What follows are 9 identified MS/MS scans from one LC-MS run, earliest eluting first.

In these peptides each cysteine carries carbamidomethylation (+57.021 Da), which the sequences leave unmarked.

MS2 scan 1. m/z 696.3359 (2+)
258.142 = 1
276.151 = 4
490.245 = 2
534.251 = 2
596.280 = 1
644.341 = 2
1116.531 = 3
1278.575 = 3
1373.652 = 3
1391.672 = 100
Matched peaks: 276.151 (y2); 1116.531 (b9); 1278.575 (y10); 490.245 (y4); 644.341 (b5); 596.280 (y9++); 258.142 (y2-H2O)
Putative peptide: LSWTREEVDEK
Conf.: 90%
Other candidates: none
Mass error: -11.2 ppm
Explained intensity: 13%
Backbone bonds with an ion: 5 of 10
Precursor neutral mass: 1390.657 Da

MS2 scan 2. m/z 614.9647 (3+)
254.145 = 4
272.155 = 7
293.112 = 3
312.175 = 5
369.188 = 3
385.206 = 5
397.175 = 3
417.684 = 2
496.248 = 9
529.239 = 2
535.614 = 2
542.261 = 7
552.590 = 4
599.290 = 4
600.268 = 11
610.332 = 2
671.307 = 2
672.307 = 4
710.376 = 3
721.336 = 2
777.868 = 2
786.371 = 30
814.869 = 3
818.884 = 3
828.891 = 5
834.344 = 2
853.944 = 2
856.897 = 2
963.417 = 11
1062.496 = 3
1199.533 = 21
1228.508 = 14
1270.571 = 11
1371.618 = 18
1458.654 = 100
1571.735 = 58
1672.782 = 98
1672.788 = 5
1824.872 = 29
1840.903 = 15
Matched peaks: 1458.654 (y12); 1571.735 (y13); 786.371 (y13++); 1199.533 (y9); 1371.618 (y11); 963.417 (y7); 600.268 (y9++); 1270.571 (y10); 272.155 (b3); 542.261 (y4); 312.175 (y2); 1672.788 (y14); 254.145 (b3-H2O); 293.112 (int EY); 777.868 (y13-NH3++); 417.684 (y6++); 671.307 (y5); 529.239 (int HVEY)
Putative peptide: GITISTAHVEYETEHR
Conf.: 99%
Other candidates: none
Mass error: -10.0 ppm
Explained intensity: 58%
Backbone bonds with an ion: 11 of 15
Precursor neutral mass: 1841.872 Da

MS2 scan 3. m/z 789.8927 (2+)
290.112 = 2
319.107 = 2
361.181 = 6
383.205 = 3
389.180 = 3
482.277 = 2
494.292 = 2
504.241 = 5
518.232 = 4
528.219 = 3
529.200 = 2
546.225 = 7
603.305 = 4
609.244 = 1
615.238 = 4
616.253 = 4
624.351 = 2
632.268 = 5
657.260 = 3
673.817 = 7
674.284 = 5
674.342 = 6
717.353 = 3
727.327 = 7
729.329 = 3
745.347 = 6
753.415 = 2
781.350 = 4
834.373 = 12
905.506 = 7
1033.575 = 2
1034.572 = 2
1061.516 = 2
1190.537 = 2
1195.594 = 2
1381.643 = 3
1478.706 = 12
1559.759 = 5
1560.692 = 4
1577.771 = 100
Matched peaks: 905.506 (y9); 546.225 (b5); 674.284 (b6); 518.232 (a5); 657.260 (b6-NH3); 528.219 (b5-H2O); 529.200 (b5-NH3); 1034.572 (y10 isotope); 1033.575 (y10); 494.292 (y4); 319.107 (b3)
Putative peptide: TGCNIQPATAAYLAK
Conf.: 90%
Other candidates: none
Mass error: -10.3 ppm
Explained intensity: 16%
Backbone bonds with an ion: 4 of 14
Precursor neutral mass: 1577.771 Da
Further peaks fit a co-eluting peptide: TMGVENICAVDGNAK (2+), giving 389.180 (b4); 504.241 (y5); 603.305 (y6); 632.268 (b6); 674.342 (y7); 745.347 (b7); 834.373 (y8); 1190.537 (y11)

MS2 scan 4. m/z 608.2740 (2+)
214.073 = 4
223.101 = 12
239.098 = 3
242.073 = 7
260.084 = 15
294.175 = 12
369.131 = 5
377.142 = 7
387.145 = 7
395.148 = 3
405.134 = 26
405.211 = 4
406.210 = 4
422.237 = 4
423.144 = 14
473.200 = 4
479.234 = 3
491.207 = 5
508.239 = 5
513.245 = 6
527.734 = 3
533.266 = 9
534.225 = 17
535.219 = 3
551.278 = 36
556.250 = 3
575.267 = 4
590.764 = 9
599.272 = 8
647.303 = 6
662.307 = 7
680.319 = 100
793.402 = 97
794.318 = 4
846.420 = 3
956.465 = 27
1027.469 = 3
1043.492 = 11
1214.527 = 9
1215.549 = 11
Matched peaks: 680.319 (y5); 793.402 (y6); 551.278 (y4); 956.465 (y7); 405.134 (b4-H2O); 260.084 (b3); 423.144 (b4); 294.175 (y2); 1043.492 (y8); 1215.549 (precursor); 533.266 (y4-H2O); 599.272 (precursor-H2O++); 242.073 (b3-H2O); 662.307 (y5-H2O); 387.145 (int EEQ); 513.245 (y8-H2O++); 422.237 (y3); 794.318 (b7); 405.211 (y3-NH3)
Putative peptide: DGSYLEEQFK
Conf.: 99%
Other candidates: none
Mass error: -9.9 ppm
Explained intensity: 78%
Backbone bonds with an ion: 7 of 9
Precursor neutral mass: 1214.533 Da

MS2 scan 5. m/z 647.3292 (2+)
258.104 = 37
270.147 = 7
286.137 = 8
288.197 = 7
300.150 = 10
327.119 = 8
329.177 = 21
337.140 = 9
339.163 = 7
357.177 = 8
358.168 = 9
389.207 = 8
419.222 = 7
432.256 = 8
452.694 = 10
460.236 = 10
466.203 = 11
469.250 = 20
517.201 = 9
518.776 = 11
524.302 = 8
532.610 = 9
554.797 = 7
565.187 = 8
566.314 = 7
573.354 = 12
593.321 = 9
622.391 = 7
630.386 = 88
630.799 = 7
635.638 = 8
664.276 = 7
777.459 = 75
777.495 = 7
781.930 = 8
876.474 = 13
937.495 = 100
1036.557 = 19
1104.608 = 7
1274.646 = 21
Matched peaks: 937.495 (y8); 630.386 (y6); 777.459 (y7); 258.104 (b3); 469.250 (y8++); 1036.557 (y9); 518.776 (y9++); 460.236 (y8-H2O++); 517.201 (b5); 357.177 (b4); 286.137 (int DAV); 339.163 (b4-H2O); 664.276 (b6)
Putative peptide: ADAVCFGTLALR
Conf.: 90%
Other candidates: none
Mass error: -8.4 ppm
Explained intensity: 61%
Backbone bonds with an ion: 4 of 11
Precursor neutral mass: 1292.644 Da

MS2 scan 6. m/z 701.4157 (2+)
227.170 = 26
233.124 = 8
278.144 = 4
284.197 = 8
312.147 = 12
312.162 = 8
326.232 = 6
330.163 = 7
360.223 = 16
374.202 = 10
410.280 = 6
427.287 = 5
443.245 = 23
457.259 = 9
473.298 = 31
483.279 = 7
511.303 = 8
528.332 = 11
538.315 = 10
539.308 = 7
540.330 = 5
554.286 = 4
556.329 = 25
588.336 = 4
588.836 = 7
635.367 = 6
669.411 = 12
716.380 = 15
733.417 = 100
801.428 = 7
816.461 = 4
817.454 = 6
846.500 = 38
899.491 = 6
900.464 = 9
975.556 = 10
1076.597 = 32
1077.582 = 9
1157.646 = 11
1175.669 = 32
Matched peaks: 733.417 (y6); 846.500 (y7); 1175.669 (y10); 1076.597 (y9); 473.298 (y4); 227.170 (b2); 556.329 (b5); 443.245 (int IVTE); 360.223 (y3); 716.380 (y6-NH3); 669.411 (b6); 528.332 (a5); 1157.646 (y10-H2O); 538.315 (b5-H2O); 975.556 (y8); 330.163 (int VTE); 427.287 (b4); 588.336 (y10++)
Putative peptide: IIVTELPYLVNK
Conf.: 99%
Other candidates: none
Mass error: -7.9 ppm
Explained intensity: 72%
Backbone bonds with an ion: 7 of 11
Precursor neutral mass: 1400.817 Da

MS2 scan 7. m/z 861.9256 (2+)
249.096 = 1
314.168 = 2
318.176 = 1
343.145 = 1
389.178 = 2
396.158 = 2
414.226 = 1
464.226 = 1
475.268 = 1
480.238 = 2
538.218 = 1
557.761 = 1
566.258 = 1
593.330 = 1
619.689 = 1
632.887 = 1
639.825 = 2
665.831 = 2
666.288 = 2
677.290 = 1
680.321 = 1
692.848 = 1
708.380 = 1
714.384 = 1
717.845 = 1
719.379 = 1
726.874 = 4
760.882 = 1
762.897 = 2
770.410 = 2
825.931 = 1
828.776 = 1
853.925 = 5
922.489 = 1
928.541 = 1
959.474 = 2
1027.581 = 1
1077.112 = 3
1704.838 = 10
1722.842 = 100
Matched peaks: 1722.842 (precursor); 666.288 (b6); 480.238 (y4); 593.330 (y5); 717.845 (y12-NH3++); 538.218 (b5)
Putative peptide: EAAHEQFGFLLDAFK
Conf.: 90%
Other candidates: none
Mass error: -2.7 ppm
Explained intensity: 64%
Backbone bonds with an ion: 4 of 14
Precursor neutral mass: 1721.837 Da

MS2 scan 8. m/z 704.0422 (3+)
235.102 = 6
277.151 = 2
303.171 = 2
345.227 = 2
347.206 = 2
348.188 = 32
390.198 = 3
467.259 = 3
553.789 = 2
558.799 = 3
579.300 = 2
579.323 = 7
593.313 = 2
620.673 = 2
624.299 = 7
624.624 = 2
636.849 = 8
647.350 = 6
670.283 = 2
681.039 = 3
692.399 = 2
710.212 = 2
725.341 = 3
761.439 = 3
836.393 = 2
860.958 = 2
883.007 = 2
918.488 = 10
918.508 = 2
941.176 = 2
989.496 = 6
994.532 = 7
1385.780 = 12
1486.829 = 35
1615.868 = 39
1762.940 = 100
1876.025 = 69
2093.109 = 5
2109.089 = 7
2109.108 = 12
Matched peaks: 1762.940 (y15); 1876.025 (y16); 1615.868 (y14); 1486.829 (y13); 348.188 (b3); 1385.780 (y12); 636.849 (y11++); 994.532 (b8); 579.323 (y5); 624.299 (b5); 235.102 (b2); 558.799 (y10++); 725.341 (b6); 390.198 (int IFE); 345.227 (y3); 918.508 (y8); 277.151 (int YI); 692.399 (y6)
Putative peptide: AYIFETLRPTPELSFAVR
Conf.: 99%
Other candidates: none
Mass error: -10.0 ppm
Explained intensity: 81%
Backbone bonds with an ion: 11 of 17
Precursor neutral mass: 2109.105 Da

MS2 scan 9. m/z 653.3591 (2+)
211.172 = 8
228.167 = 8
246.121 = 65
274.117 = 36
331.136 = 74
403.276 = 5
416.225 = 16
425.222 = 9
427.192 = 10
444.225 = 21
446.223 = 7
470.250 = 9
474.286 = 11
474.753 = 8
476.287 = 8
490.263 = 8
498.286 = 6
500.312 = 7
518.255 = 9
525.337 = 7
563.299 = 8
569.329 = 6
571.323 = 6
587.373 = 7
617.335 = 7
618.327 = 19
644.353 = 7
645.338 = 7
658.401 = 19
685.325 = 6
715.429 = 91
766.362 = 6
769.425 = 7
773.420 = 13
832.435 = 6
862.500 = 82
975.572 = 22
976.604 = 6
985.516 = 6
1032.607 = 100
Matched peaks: 1032.607 (y10); 715.429 (y7); 862.500 (y8); 331.136 (b3); 246.121 (a2); 274.117 (b2); 975.572 (y9); 444.225 (b4); 658.401 (y6); 474.286 (y4); 228.167 (y2-H2O); 587.373 (y5); 644.353 (precursor-H2O++); 832.435 (b8)
Putative peptide: CIGLFGALEVVK
Conf.: 99%
Other candidates: none
Mass error: -9.6 ppm
Explained intensity: 72%
Backbone bonds with an ion: 7 of 11
Precursor neutral mass: 1304.704 Da

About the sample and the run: The peptides result from digestion with trypsin.